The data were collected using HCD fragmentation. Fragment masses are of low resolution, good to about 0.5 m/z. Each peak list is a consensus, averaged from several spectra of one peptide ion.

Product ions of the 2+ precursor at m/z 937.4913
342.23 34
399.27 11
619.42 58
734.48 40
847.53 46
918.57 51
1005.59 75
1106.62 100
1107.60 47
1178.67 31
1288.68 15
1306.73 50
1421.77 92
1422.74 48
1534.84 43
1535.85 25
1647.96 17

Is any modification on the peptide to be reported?
Negative.

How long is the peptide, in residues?
17 residues.

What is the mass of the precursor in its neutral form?
1872.968 Da, found by subtracting 1.00728 from the m/z and multiplying the difference by 2.

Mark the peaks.
619.42 [y5], 734.48 [y6 +D], 847.53 [y7 +L], 918.57 [y8 +A], 1005.59 [y9 +S], 1106.62 [y10 +T], 1306.73 [y12 +EA], 1421.77 [y13 +D], 1534.84 [y14 +L], 1647.96 [y15 +L], 1288.68 [y12-H2O], 1107.60 [y10 13C], 1422.74 [y13 13C], 1535.85 [y14 13C]

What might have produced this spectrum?
ILLLDEATSALDVESER
Confidence: 99%
Runners-up: none

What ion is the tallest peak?
m/z 1106.62 represents y10, namely the last 10 residues (TSALDVESER), charge 1+.

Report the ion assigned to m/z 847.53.
Ion y7 is the peak at m/z 847.53: the last 7 residues (LDVESER), charge 1+.

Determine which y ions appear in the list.
y5, y6, y7, y8, y9, y10, y12, y13, y14 and y15.